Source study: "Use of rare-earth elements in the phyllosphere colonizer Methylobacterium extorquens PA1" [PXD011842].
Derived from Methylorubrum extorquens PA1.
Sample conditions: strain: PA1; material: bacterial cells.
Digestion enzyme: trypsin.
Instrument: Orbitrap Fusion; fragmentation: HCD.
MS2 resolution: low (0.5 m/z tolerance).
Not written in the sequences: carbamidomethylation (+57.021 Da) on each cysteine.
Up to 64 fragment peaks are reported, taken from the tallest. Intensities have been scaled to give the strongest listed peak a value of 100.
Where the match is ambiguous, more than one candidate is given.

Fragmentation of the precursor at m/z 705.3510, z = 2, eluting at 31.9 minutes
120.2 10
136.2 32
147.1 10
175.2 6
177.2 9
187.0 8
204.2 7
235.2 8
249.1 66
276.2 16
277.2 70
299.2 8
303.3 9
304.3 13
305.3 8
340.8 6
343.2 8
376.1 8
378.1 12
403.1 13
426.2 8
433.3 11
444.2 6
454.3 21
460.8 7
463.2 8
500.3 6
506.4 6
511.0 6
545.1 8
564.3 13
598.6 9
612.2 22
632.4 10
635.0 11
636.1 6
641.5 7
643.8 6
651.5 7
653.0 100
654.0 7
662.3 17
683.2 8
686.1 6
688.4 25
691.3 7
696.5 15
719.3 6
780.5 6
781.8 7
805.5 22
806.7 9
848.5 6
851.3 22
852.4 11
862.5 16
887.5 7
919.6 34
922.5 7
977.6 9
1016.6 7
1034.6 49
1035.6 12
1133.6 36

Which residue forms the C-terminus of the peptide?
The residue is lysine (K).

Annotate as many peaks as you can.
147.1 (y(1)), 204.2 (y(2)), 305.3 (y(3)), 564.3 (y(6)), 651.5 (y(7)), 805.5 (y(9)), 862.5 (y(10)), 919.6 (y(11)), 1034.6 (y(12)), 1133.6 (y(13)), 277.2 (b(2)), 1016.6 (y(12)-H2O), 249.1 (a(2)), 463.2 (y(5) or a(4)), 696.5 (parent-H2O 2+), 136.2 (imm(Y)), 806.7 (y(9) 13C), 1035.6 (y(12) 13C)

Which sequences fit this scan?
LYVDGGPGSTGTTGK (0.99)